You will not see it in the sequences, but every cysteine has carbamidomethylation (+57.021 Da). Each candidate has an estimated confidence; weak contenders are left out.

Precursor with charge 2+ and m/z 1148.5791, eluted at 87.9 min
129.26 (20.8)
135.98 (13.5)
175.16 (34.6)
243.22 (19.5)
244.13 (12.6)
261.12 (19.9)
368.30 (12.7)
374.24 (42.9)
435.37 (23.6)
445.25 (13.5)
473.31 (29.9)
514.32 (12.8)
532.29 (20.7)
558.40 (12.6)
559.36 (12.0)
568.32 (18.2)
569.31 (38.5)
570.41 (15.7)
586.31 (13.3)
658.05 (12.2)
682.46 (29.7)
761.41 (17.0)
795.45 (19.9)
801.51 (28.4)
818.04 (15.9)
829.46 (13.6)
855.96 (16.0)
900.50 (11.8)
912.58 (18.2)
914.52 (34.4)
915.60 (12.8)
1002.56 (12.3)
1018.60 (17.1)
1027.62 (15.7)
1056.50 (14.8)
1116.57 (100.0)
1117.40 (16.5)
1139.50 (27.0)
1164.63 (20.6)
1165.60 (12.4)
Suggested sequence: IAAM[Oxidation]QEEDVEHLLQNTGIIR (confidence 0.90)
Modified residues: oxidation on M4
Elemental formula: C97H162N28O34S
Share of listed intensity explained: 28%
Bond coverage: 7 of 19
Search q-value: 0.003
Neutral mass: 2295.144 Da
Stretches of unproven order: I1-A2, A3-E10, Q14-N15, T16-I19
Fragment annotation: {"y1": 175.16, "b5-NH3": 514.32, "y5": 559.36, "a7": 761.41, "y7": 801.51, "y8": 914.52, "y8 iso1": 915.60, "y9": 1027.62, "y18++": 1056.50, "precursor-H2O++": 1139.50, "y10": 1164.63, "y10 iso1": 1165.60}

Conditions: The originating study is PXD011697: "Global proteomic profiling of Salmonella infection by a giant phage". Recorded for this sample: organism: Salmonella enterica serovar Typhimurium; material: cells; medium: M9CA medium with glucose. Digested with trypsin. Instrument for these spectra: Orbitrap Fusion Lumos. Fragment masses are of low resolution, good to about 0.5 m/z.